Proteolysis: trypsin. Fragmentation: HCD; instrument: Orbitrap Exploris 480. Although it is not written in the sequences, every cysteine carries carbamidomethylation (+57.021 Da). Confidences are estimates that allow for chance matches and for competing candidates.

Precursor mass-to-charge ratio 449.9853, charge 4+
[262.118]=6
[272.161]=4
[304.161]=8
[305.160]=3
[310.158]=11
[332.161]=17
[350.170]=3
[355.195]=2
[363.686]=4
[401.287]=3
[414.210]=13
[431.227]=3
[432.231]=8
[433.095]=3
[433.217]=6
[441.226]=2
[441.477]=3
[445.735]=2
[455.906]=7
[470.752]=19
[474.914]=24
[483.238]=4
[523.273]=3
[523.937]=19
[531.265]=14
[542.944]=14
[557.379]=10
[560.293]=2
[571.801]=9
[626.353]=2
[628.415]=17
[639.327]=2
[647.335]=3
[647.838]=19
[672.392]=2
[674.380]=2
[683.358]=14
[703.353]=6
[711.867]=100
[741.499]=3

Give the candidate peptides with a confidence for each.
GLGFGAK[+226.0776]ITHREER
Probability correct: 90%

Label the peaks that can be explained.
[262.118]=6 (internal-GFG)
[272.161]=4 (n/a)
[304.161]=8 (y(2))
[305.160]=3 (n/a)
[310.158]=11 (n/a)
[332.161]=17 (n/a)
[350.170]=3 (n/a)
[355.195]=2 (n/a)
[363.686]=4 (y(5)^2)
[401.287]=3 (n/a)
[414.210]=13 (y(6)^2)
[431.227]=3 (n/a)
[432.231]=8 (n/a)
[433.095]=3 (n/a)
[433.217]=6 (n/a)
[441.226]=2 (n/a)
[441.477]=3 (n/a)
[445.735]=2 (n/a)
[455.906]=7 (y(9)^3)
[470.752]=19 (y(7)^2)
[474.914]=24 (y(10)^3)
[483.238]=4 (internal-GAK[+226.0776])
[523.273]=3 (n/a)
[523.937]=19 (y(11)^3)
[531.265]=14 (n/a)
[542.944]=14 (y(12)^3)
[557.379]=10 (n/a)
[560.293]=2 (n/a)
[571.801]=9 (n/a)
[626.353]=2 (n/a)
[628.415]=17 (n/a)
[639.327]=2 (y(8)-NH3^2)
[647.335]=3 (n/a)
[647.838]=19 (y(8)^2)
[672.392]=2 (n/a)
[674.380]=2 (n/a)
[683.358]=14 (y(9)^2)
[703.353]=6 (y(10)-NH3^2)
[711.867]=100 (y(10)^2)
[741.499]=3 (n/a)

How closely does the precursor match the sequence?
The calculated m/z comes out at 449.9861, for an error of -1.7 ppm.

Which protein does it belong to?
ATP-dependent Clp protease ATP-binding subunit ClpX (clpX, A0AAE6G8E1), residues 273 to 286.